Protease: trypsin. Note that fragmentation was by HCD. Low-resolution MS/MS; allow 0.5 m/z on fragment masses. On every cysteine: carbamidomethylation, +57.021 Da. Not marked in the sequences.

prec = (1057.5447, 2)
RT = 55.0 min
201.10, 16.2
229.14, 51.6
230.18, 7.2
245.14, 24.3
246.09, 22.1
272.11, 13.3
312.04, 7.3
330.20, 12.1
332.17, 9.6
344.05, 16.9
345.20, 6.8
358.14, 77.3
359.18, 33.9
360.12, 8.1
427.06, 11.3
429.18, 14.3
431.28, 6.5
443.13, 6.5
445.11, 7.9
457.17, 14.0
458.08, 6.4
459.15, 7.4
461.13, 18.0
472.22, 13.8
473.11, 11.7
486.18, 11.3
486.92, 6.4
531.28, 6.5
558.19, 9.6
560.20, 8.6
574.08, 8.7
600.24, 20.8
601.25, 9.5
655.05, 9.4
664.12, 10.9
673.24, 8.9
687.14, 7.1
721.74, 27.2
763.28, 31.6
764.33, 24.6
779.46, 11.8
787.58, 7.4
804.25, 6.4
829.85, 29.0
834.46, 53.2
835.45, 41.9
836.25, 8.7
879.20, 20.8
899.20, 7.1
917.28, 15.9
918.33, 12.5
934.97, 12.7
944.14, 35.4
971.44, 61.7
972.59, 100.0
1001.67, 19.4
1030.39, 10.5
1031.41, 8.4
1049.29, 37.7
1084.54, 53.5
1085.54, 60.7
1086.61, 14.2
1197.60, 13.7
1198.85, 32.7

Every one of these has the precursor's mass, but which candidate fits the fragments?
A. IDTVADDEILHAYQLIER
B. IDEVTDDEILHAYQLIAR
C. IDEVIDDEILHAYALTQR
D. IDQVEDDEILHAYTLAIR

Answer: B

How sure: 99%
Peak identities: 201.10 -> a2 | 229.14 -> b2 | 246.09 -> y2 | 330.20 -> a3 | 358.14 -> b3 | 359.18 -> y3 | 360.12 -> y3 iso1 | 429.18 -> a4 | 457.17 -> b4 | 472.22 -> y4 | 558.19 -> b5 | 600.24 -> y5 | 601.25 -> y5 iso1 | 673.24 -> b6 | 763.28 -> y6 | 829.85 -> y14^2 | 834.46 -> y7 | 899.20 -> b8-18 | 917.28 -> b8 | 971.44 -> y8 | 1030.39 -> b9 | 1031.41 -> b9 iso1 | 1049.29 -> p-17^2 | 1084.54 -> y9 | 1197.60 -> y10